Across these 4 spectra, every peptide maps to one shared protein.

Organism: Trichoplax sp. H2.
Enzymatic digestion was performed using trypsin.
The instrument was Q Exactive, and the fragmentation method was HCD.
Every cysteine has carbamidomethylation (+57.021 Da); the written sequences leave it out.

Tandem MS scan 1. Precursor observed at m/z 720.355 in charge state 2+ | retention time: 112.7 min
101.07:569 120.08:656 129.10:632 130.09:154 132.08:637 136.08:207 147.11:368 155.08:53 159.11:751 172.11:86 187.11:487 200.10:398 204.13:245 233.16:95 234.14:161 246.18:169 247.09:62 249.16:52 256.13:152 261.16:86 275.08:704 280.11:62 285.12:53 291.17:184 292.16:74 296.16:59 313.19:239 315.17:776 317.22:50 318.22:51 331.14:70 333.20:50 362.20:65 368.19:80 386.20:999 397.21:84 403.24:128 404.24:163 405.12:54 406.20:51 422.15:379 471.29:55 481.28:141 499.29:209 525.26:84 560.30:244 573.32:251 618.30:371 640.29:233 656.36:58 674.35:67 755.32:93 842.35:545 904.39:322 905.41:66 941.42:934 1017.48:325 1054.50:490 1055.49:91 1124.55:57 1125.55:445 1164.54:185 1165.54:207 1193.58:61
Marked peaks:
immonium Q	101.07
y1-H2O	129.10
y1-NH3	130.09
immonium Y	136.08
y1	147.11
a2	159.11
int QA-CO	172.11
b2	187.11
int QA	200.10
y2	234.14
int QAI	313.19
b3	315.17
b4-H2O	368.19
b4	386.20
y3	397.21
a5	471.29
b5-H2O	481.28
b5	499.29
y4	525.26
y11-H2O++	618.30
y5	640.29
y6	755.32
y7	842.35
y8	941.42
y9	1054.50
y10	1125.55
Candidate: SVQAIVSDDQYSK
Chance of being right: 99%
Likely co-fragmented peptide: NCFIDDNPTASGK (2+, m/z 719.82): y2 204.13, b2 275.08, y3 291.17, y4 362.20, b3 422.15, y6 560.30, y7 674.35, y10 1017.48

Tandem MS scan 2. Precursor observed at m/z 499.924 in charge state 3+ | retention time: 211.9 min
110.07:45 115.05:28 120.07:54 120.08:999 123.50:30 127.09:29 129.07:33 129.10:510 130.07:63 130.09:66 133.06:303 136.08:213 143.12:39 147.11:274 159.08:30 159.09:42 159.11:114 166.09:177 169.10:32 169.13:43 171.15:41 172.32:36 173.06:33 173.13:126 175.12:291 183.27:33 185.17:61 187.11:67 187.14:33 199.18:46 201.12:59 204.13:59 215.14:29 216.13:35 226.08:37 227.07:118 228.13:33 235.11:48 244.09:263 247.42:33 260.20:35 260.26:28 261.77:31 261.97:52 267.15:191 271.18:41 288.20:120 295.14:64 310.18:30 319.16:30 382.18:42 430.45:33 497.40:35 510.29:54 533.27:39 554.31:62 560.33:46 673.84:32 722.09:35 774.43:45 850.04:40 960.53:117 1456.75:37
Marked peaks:
immonium F	120.08
y1-H2O	129.10
y1-NH3	130.09
y1	147.11
y2-NH3	187.11
y2	204.13
b2-H2O	226.08
b2-NH3	227.07
b2	244.09
y3	319.16
int FFS	382.18
y10++	554.31
y5	560.33
y7	774.43
y9	960.53
Candidate: DQFFSVDVIKDGK
Chance of being right: 99%

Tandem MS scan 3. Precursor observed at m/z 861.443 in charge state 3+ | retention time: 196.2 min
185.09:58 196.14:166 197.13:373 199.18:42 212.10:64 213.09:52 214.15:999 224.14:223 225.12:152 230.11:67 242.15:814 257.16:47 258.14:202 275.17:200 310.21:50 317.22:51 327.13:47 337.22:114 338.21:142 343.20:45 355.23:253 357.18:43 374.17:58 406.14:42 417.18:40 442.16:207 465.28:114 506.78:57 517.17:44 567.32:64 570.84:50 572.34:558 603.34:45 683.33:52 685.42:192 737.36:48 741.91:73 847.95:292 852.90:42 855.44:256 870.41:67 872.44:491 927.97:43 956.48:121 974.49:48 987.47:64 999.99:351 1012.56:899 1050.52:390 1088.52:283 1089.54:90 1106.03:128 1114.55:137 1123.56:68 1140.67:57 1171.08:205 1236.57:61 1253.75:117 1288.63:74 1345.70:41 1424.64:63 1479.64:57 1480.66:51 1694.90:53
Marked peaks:
int PS	185.09
int QT-H2O	212.10
int PD	213.09
a2	214.15
b2-H2O	224.14
b2-NH3	225.12
int QT	230.11
b2	242.15
y2-H2O	257.16
y2-NH3	258.14
y2	275.17
int PDN	327.13
b3-H2O	337.22
b3-NH3	338.21
int IQT	343.20
b3	355.23
int QTSG	374.17
int TSGC	406.14
int PDND	442.16
b4-H2O	465.28
y9++	506.78
b5-NH3	567.32
y10++	570.84
y5	572.34
y6	685.42
y13++	741.91
y15++	847.95
prec-H2O+++	855.44
b8-H2O	870.41
y16++	927.97
y17++	956.48
y18++	999.99
y9	1012.56
y19++	1050.52
y20-NH3++	1106.03
y20++	1114.55
y10	1140.67
y21++	1171.08
y11	1253.75
b13-H2O	1424.64
y15	1694.90
Candidate: QIIQTSGCPDNDLKPTELPSIQK
Chance of being right: 99%

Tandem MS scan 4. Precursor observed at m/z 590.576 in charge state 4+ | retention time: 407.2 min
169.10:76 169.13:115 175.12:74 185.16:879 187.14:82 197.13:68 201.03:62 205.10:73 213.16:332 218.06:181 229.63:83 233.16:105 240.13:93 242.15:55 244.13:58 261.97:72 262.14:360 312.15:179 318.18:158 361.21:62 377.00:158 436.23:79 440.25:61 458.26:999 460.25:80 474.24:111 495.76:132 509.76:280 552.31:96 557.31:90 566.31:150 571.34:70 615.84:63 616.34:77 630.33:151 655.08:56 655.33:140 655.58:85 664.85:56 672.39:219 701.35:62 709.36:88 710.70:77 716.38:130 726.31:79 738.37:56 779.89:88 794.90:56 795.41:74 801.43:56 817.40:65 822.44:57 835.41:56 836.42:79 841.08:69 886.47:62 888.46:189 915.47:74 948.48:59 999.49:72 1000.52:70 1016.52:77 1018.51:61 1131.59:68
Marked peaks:
int PV-CO	169.13
a2	185.16
int PV	197.13
int FG	205.10
b2	213.16
y4++	229.63
int LQ	242.15
y2-H2O	244.13
y2	262.14
int PVD	312.15
int LFG	318.18
y3	361.21
int NHAI	436.23
y4-H2O	440.25
y4	458.26
y5	571.34
b11++	615.84
b11++ 13C	616.34
y6	672.39
y19+++	716.38
y14++	794.90
y14++ 13C	795.41
y7	801.43
y8	888.46
y16++	915.47
y9-NH3	999.49
y18++	1000.52
y9	1016.52
Candidate: VLFGILQHNHAIQSETLPVDK
Chance of being right: 99%

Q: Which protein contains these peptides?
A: Choline/carnitine acyltransferase domain-containing protein (TRIADDRAFT_21352, B3RPE6, Trichoplax adhaerens).

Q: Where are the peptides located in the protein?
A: SVQAIVSDDQYSK (30-42), VLFGILQHNHAIQSETLPVDK (119-139), DQFFSVDVIKDGK (186-198), QIIQTSGCPDNDLKPTELPSIQK (340-362).

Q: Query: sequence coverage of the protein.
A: 70 of 603 residues, which is 12%.